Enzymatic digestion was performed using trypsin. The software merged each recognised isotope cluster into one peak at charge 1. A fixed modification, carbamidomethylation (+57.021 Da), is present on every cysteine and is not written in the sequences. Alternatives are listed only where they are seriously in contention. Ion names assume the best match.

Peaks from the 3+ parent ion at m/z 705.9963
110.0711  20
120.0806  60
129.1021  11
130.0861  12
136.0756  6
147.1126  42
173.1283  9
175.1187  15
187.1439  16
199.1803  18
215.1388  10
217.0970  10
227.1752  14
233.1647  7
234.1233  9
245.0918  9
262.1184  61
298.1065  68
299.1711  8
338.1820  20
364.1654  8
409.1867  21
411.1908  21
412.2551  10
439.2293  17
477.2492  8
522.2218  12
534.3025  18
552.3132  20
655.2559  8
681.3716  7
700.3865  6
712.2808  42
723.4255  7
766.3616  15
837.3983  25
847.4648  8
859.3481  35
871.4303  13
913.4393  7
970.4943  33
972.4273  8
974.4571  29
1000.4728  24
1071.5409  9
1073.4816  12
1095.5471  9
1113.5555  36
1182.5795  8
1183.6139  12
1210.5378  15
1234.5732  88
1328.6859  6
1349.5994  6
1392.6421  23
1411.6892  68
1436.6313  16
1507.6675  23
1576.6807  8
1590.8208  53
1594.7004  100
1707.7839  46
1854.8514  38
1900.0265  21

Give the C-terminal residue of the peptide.
Arginine, R.

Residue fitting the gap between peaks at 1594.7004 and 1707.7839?
Measured gap 113.0835 versus residue mass 113.0841: a match to leucine or isoleucine (L/I).

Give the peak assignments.
110.0711 -> imm. H; 120.0806 -> imm. F; 136.0756 -> imm. Y; 175.1187 -> y(1); 234.1233 -> a(2); 245.0918 -> b(2)-NH3; 262.1184 -> b(2); 409.1867 -> b(3); 766.3616 -> y(5); 837.3983 -> y(6); 974.4571 -> y(7); 1234.5732 -> y(9); 1349.5994 -> y(10); 1436.6313 -> y(11); 1507.6675 -> y(12); 1576.6807 -> y(13)-H2O; 1594.7004 -> y(13); 1707.7839 -> y(14); 1854.8514 -> y(15)

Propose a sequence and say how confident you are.
FNFLSASDPYHAYYQHR (firm)

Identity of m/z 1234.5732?
m/z 1234.5732, ion y(9), the last 9 residues (PYHAYYQHR), charge 1+.